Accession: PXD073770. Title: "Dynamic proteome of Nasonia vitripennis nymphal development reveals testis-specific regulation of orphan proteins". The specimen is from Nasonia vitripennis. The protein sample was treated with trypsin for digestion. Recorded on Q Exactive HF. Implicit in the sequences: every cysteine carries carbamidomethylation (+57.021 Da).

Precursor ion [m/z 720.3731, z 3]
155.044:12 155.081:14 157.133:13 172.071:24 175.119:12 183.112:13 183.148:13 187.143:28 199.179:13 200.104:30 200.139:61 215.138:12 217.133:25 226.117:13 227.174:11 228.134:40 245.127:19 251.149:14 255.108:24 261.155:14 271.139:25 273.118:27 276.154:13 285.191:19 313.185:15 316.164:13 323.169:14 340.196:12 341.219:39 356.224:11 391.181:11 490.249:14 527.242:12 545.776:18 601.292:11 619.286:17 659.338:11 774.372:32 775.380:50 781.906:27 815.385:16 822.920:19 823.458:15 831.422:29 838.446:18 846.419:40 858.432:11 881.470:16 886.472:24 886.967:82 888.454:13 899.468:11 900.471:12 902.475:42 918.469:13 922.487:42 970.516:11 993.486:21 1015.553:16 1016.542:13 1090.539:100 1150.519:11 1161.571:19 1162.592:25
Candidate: NILIATGSEVAPFAGVEVDEK
Confidence in the match: 90%
Precursor mass error: -8.5 ppm
Matched intensity: 34%
Bond coverage: 11 of 20
Protein match: Dihydrolipoyl dehydrogenase (A0A7M7G3F1)
Position in protein: 177-197
Taxon: Nasonia vitripennis
Order not shown by the fragments: N1-I2, I4-V10, G15-V16, E20-K21
Fragment ions:
200.139: a2
228.134: b2
276.154: y2
316.164: int. APF
341.219: b3
391.181: y3
490.249: y4
545.776: y10++
601.292: int. PFAGVE
619.286: y5
775.380: y7
846.419: y8
881.470: b9-H2O
993.486: y9
1090.539: y10
1161.571: y11